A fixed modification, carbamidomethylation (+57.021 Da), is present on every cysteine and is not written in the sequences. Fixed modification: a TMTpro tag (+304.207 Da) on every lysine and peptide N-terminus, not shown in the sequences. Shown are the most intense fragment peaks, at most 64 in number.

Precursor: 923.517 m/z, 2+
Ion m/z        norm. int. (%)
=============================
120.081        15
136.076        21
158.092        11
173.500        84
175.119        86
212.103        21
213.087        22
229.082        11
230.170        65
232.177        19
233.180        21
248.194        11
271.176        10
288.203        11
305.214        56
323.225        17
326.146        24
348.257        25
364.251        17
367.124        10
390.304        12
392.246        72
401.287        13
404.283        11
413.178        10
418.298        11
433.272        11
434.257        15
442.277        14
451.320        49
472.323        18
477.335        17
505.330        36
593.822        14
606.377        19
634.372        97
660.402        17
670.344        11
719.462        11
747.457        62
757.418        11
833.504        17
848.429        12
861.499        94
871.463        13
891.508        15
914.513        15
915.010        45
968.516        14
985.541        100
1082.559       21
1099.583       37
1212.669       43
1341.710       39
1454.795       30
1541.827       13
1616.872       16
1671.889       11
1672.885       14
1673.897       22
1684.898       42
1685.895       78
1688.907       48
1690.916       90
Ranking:
* SLELNPNNSTALLR, probability 99%
Intensity explained: 57%; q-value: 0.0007; Neutral mass: 1845.019 Da; Residues whose order the peaks leave open: P6-N8, S9-T10
Interpreted peaks: y_1+ = 175.12, y_2+ = 288.20, y_3+ = 401.29, y_4+ = 472.32, y_6+ = 660.40, y_9+ = 985.54, y_10+ = 1099.58, y_11+ = 1212.67, y_12+ = 1341.71, y_13+ = 1454.80, b_1+ = 392.25, b_2+ = 505.33, b_3+ = 634.37, b_4+ = 747.46, b_5+ = 861.50, y_1-NH3+ = 158.09, y_2-NH3+ = 271.18, y_7-NH3+ = 757.42, y_8-NH3+ = 871.46, y_9-NH3+ = 968.52, y_10-NH3+ = 1082.56, a_1+ = 364.25, a_2+ = 477.34, a_3+ = 606.38, a_4+ = 719.46, a_5+ = 833.50, parent-H2O++ = 914.51, parent-NH3++ = 915.01, NP internal = 212.10, NPN internal = 326.15, PNNS internal = 413.18, intact tag = 305.21

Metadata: This sample is of Rattus norvegicus origin. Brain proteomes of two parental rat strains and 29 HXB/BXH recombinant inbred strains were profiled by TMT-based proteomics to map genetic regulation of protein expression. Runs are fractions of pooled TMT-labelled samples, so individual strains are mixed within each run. Recorded for this sample: material: whole brain. Peptides were generated by digestion with trypsin. Tandem mass spectra were obtained on Orbitrap Fusion by means of HCD fragmentation.